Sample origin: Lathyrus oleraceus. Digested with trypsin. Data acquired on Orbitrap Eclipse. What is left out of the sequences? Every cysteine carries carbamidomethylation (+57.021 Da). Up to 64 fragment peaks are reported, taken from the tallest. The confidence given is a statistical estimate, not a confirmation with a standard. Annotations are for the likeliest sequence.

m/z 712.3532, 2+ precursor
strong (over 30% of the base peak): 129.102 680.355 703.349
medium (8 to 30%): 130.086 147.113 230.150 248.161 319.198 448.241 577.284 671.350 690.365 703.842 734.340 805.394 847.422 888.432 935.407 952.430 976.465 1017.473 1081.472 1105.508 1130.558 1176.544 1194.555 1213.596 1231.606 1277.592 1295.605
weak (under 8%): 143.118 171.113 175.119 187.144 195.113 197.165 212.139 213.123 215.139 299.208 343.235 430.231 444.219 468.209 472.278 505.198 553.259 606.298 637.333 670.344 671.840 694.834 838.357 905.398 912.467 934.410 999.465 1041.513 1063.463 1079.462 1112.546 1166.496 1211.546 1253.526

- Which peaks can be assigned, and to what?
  {"y1 +K": 147.113, "y2 +T": 248.161, "y3 +A": 319.198, "y4 +E": 448.241, "y5 +E": 577.284, "y6 +L": 690.365, "y7 +D": 805.394, "y8 +M[Oxidation]": 952.430, "y9 +E": 1081.472, "y10 +I": 1194.555, "y11 +T": 1295.605, "b2 +KT": 230.150, "b3 +I": 343.235, "b4 +E": 472.278, "b6 +M[Oxidation]D": 734.340, "b7 +L": 847.422, "b8 +E": 976.465, "b9 +E": 1105.508, "b9 2+": 553.259, "b10 +A": 1176.544, "b11 +T": 1277.592, "y1-H2O": 129.102, "y1-NH3": 130.086, "y4-H2O": 430.231, "y8-CH4SO": 888.432, "y8-NH3": 935.407, "y8-NH3 2+": 468.209, "y9-CH4SO": 1017.473, "y9-H2O": 1063.463, "y10-CH4SO": 1130.558, "y11-CH4SO": 1231.606, "b2-H2O": 212.139, "b2-NH3": 213.123, "b6-CH4SO": 670.344, "b8-CH4SO": 912.467, "b9-CH4SO": 1041.513, "b10-CH4SO": 1112.546, "b11-CH4SO": 1213.596, "parent-CH4SO 2+": 680.355, "parent-H2O 2+": 703.349, "parent-NH3 2+": 703.842, "internal TI-CO": 187.144, "internal TI": 215.139, "internal IEM[Oxidation]D": 505.198}

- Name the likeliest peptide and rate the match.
  KTIEM[Oxidation]DLEEATK
Est. probability: 99%

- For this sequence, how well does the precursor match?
  A theoretical m/z of 712.3529 puts the error at +0.4 ppm.